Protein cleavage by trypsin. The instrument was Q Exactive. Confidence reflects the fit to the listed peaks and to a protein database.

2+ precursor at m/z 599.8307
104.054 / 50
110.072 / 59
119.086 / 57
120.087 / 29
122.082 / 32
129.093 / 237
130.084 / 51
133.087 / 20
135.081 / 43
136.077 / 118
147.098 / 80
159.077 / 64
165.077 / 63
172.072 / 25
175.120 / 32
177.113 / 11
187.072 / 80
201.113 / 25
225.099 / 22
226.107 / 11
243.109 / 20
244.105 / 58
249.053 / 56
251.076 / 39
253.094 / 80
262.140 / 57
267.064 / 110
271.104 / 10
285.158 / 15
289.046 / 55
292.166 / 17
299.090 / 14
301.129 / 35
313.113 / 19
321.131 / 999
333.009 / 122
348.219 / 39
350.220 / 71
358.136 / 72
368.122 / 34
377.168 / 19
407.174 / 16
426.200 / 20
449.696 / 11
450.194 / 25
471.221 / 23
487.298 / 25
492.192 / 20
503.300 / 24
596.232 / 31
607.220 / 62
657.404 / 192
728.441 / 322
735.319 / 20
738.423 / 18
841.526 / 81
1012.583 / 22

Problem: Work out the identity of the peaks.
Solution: 175.120: y1 +R, 487.298: y4 +NVV, 657.404: y6 +GL, 728.441: y7 +A, 841.526: y8 +I, 1012.583: y10 +GN, 187.072: b2 +DA, 358.136: b4 +GN, 471.221: b5 +I, 159.077: a2, 243.109: internal AGN, 285.158: internal GNI

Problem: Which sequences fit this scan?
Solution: DAGNIAGLNVVR
Match probability: 99%

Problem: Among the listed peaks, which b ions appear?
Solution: b2, b4 and b5.

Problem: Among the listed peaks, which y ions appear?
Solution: y1, y4, y6, y7, y8 and y10.